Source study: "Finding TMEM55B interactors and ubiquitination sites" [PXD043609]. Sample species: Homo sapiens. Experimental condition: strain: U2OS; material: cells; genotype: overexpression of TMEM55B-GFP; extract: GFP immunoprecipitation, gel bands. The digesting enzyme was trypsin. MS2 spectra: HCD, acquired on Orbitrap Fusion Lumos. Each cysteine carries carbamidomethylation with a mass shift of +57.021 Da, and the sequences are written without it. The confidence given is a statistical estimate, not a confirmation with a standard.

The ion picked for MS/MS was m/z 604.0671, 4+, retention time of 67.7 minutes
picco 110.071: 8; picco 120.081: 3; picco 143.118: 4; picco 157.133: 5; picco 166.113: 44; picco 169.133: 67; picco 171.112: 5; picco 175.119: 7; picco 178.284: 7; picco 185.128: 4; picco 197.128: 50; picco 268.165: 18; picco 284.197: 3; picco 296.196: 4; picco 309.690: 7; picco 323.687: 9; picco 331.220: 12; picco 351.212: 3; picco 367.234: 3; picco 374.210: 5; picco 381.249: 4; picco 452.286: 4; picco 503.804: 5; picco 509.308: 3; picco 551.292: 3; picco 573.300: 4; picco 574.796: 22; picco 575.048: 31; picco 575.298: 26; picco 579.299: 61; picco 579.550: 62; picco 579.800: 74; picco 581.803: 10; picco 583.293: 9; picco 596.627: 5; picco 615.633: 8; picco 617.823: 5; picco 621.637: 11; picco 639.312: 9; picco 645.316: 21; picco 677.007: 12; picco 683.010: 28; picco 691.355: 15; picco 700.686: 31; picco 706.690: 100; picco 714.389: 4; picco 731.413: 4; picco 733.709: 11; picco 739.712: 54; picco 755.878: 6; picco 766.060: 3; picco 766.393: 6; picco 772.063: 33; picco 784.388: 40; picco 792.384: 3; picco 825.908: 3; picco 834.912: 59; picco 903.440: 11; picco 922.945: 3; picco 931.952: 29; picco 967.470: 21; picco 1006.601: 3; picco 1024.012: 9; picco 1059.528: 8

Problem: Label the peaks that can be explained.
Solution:
m/z 110.071: immonium H
m/z 120.081: immonium F
m/z 143.118: int VA-CO
m/z 157.133: int AL-CO
m/z 166.113: y2(2+)
m/z 169.133: a2
m/z 171.112: int VA
m/z 175.119: y1
m/z 185.128: int AL
m/z 197.128: b2
m/z 268.165: int PVA
m/z 284.197: int VAL
m/z 296.196: b3
m/z 331.220: y2
m/z 367.234: b4
m/z 381.249: int PVAL
m/z 452.286: int PVALA
m/z 509.308: int PVALAG
m/z 579.299: y21(4+)
m/z 579.550: y21(4+) isotope
m/z 579.800: y21(4+) 2nd isotope
m/z 617.823: y10(2+)
m/z 621.637: y16(3+)
m/z 645.316: y17(3+)
m/z 683.010: y18(3+)
m/z 691.355: y11(2+)
m/z 706.690: y19(3+)
m/z 714.389: y6-NH3
m/z 731.413: y6
m/z 739.712: y20(3+)
m/z 755.878: y12(2+)
m/z 772.063: y21(3+)
m/z 784.388: y13(2+)
m/z 792.384: b15(2+)
m/z 825.908: y14-H2O(2+)
m/z 834.912: y14(2+)
m/z 903.440: y15(2+)
m/z 922.945: y16-H2O(2+)
m/z 931.952: y16(2+)
m/z 967.470: y17(2+)
m/z 1024.012: y18(2+)
m/z 1059.528: y19(2+)

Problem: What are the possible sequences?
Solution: VPVALAGHTGEFMCLVVVSDRR
Match confidence: secure